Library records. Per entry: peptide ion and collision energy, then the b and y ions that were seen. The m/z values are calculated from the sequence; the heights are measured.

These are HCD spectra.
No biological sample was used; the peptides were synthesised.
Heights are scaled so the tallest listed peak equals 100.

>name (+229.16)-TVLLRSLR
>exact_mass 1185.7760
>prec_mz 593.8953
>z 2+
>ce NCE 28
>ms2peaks
    175.119 : 100.00 (y1+)
    543.370 : 52.00 (b3+)
    331.218 : 35.01 (b1+)
    430.286 : 32.01 (b2+)
    506.839 : 31.01 (b7++)
    656.454 : 30.00 (b4+)
    375.235 : 25.00 (y3+)
    406.781 : 22.00 (b5++)
    856.573 : 22.00 (y7+)
    812.556 : 17.00 (b5+)
    757.504 : 15.00 (y6+)
    899.588 : 14.00 (b6+)
    288.203 : 12.00 (y2+)
    450.297 : 10.00 (b6++)
    531.336 : 8.00 (y4+)
    644.420 : 7.00 (y5+)
    428.790 : 4.00 (y7++)

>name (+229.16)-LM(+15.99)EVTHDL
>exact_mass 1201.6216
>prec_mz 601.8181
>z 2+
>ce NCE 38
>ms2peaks
    384.188 : 100.00 (y3+)
    819.448 : 100.00 (b5+)
    619.332 : 86.13 (b3+)
    718.401 : 77.78 (b4+)
    536.271 : 61.13 (b7++)
    343.254 : 34.72 (b1+)
    490.290 : 23.61 (b2+)
    478.757 : 22.22 (b6++)
    485.235 : 22.22 (y4+)
    247.129 : 16.66 (y2+)
    132.102 : 6.95 (y1+)
    584.304 : 5.55 (y5+)
    713.346 : 1.39 (y6+)

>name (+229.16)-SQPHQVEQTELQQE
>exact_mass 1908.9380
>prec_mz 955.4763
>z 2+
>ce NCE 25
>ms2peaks
    817.920 : 100.00 (b12++)
    881.950 : 71.00 (b13++)
    753.891 : 50.00 (b11++)
    697.349 : 36.01 (b10++)
    906.500 : 20.00 (b6+)
    276.119 : 16.00 (y2+)
    404.178 : 15.00 (y3+)
    445.261 : 14.00 (b2+)
    807.431 : 14.00 (b5+)
    679.372 : 12.00 (b4+)
    517.262 : 11.00 (y4+)
    1035.542 : 11.00 (b7+)
    1163.601 : 8.00 (b8+)
    1506.775 : 8.00 (b11+)
    582.304 : 7.00 (b8++)
    1393.691 : 7.00 (b10+)
    632.828 : 6.00 (b9++)
    747.352 : 6.00 (y6+)
    1004.453 : 5.00 (y8+)
    875.411 : 4.00 (y7+)
    1264.648 : 4.00 (b9+)
    518.275 : 3.00 (b7++)
    646.304 : 3.00 (y5+)
    1103.521 : 3.00 (y9+)
    148.060 : 2.00 (y1+)
    317.202 : 2.00 (b1+)
    1231.580 : 2.00 (y10+)
    1465.692 : 2.00 (y12+)
    1634.834 : 2.00 (b12+)